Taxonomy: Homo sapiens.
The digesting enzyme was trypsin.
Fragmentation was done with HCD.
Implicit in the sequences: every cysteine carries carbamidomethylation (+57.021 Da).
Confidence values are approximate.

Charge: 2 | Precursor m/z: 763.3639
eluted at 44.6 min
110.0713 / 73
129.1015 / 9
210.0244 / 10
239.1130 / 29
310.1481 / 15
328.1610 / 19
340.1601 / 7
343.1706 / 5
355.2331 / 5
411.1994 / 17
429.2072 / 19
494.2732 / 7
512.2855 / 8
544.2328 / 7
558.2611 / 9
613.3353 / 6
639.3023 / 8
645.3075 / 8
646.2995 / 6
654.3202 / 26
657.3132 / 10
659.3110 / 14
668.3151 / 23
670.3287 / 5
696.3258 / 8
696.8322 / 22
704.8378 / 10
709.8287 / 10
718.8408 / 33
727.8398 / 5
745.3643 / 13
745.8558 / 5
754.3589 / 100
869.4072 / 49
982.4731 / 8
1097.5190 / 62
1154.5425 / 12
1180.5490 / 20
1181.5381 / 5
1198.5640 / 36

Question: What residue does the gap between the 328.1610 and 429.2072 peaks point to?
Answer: A difference of 101.0462 is observed; it matches threonine (T), residue mass 101.0477.

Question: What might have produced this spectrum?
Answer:
#1 GERQSPVDIDTHTA, near certain, 99%

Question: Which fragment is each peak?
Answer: H immonium at 110.0713, TH internal at 239.1130, y3-H2O at 310.1481, y3 at 328.1610, THT internal at 340.1601, b3 at 343.1706, y4-H2O at 411.1994, y4 at 429.2072, y5 at 544.2328, b5 at 558.2611, y6-H2O at 639.3023, y6 at 657.3132, b12-H2O^2+ at 659.3110, b12^2+ at 668.3151, y12^2+ at 670.3287, b13-H2O^2+ at 709.8287, b13^2+ at 718.8408, parent-H2O^2+ at 754.3589, b8 at 869.4072, b10 at 1097.5190, b11-H2O at 1180.5490, b11-NH3 at 1181.5381, b11 at 1198.5640